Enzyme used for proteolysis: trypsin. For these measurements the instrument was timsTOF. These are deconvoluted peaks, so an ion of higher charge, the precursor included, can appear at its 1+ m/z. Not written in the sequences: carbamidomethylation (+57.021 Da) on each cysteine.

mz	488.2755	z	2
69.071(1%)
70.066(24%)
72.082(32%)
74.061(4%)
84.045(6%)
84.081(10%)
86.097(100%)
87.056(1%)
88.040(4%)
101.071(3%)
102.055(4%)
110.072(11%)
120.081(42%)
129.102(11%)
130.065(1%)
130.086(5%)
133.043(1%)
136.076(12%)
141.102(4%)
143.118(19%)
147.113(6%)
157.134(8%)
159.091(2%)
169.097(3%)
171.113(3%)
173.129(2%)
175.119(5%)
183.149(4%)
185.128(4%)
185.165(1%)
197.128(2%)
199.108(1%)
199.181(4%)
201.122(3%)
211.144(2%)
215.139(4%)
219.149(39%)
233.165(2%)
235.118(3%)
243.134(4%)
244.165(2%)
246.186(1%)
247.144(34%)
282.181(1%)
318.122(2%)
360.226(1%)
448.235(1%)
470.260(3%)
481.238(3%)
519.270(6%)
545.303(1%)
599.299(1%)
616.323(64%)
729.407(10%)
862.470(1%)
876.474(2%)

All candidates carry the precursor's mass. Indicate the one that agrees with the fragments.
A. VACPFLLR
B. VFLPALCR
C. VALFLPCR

The answer is B, VFLPALCR. A count of matched b and y ions gives 3 for A, 8 for B and 3 for C.

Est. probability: 0.99
Fragment matches:
175.119  y(1)
448.235  y(3)
519.270  y(4)
616.323  y(5)
729.407  y(6)
876.474  y(7)
247.144  b(2)
360.226  b(3)
318.122  y(2)-NH3
599.299  y(5)-NH3
219.149  a(2)
141.102  internal-PA-CO
157.134  internal-AL-CO
169.097  internal-PA
183.149  internal-LP-CO
185.128  internal-AL
211.144  internal-LP
282.181  internal-LPA
70.066  imm. P
72.082  imm. V
86.097  imm. L/I
120.081  imm. F
133.043  imm. C(cam)